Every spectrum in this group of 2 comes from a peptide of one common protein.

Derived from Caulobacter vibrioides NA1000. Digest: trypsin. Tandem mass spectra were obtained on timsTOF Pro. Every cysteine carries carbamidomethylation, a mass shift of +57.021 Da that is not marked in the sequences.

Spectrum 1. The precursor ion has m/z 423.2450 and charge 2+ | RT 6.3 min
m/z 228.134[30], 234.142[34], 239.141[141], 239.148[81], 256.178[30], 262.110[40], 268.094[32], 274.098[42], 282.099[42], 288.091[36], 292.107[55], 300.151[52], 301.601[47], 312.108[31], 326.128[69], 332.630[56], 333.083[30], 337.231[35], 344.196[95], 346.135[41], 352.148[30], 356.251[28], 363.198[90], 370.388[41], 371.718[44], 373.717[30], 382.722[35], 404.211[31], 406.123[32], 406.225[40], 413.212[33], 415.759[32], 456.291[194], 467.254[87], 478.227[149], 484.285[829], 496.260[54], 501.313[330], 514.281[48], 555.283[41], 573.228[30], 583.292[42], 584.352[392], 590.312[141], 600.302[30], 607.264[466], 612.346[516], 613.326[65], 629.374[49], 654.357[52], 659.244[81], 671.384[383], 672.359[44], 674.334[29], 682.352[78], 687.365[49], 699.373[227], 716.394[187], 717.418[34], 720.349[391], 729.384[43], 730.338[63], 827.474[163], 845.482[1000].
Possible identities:
  VRVEQSK (strong, 95%)
Ions assigned: y2 (234.142), b2-NH3 (239.148), b2 (256.178), b3-H2O (337.231), y3-H2O (344.196), y6 2+ (373.717), a4 (456.291), b4-NH3 (467.254), b4 (484.285), a5 (584.352), y5 (590.312), b5 (612.346), a6 (671.384), b6-NH3 (682.352), b6 (699.373), y6-NH3 (729.384), parent (845.482)

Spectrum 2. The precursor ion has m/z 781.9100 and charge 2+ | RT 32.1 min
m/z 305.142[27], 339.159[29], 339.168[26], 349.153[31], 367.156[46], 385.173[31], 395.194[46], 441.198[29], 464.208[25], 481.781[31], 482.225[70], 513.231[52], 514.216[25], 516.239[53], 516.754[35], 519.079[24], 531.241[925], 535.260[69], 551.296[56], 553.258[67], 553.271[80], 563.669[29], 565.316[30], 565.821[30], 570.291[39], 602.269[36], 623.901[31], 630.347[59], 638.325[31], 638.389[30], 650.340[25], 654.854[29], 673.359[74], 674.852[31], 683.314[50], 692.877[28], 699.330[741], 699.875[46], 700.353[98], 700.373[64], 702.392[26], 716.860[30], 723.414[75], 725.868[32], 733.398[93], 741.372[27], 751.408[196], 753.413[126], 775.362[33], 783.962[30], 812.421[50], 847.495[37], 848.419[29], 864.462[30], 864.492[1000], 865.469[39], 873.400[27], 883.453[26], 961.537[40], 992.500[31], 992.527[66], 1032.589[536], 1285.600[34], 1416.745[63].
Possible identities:
  LTGAHASLIPAPESAQ (very strong, 99%)
Ions assigned: y3 (305.142), int. APES (385.173), int. PAPE (395.194), int. PAPES (482.225), y5-H2O (513.231), y5-NH3 (514.216), y5 (531.241), b6 (551.296), int. PAPESA (553.258), b12 2+ (565.316), b12 2+ isotope (565.821), y6 (602.269), b7 (638.325), b14 2+ (673.359), y14 2+ (674.852), y7 (699.330), b15-H2O 2+ (699.875), b15-H2O 2+ isotope (700.373), y15-NH3 2+ (716.860), a8 (723.414), b8-H2O (733.398), b8 (751.408), y8 (812.421), b9 (864.492), b10 (961.537), b11 (1032.589), b15 (1416.745)

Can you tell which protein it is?
Cobalt-zinc-cadmium resistance protein czcC (CCNA_02471, A0A0H3CAK6).

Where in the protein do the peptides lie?
VRVEQSK (258-264), LTGAHASLIPAPESAQ (406-421).

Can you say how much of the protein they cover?
Of the 421 residues in the protein, the peptides cover 23, or 5%.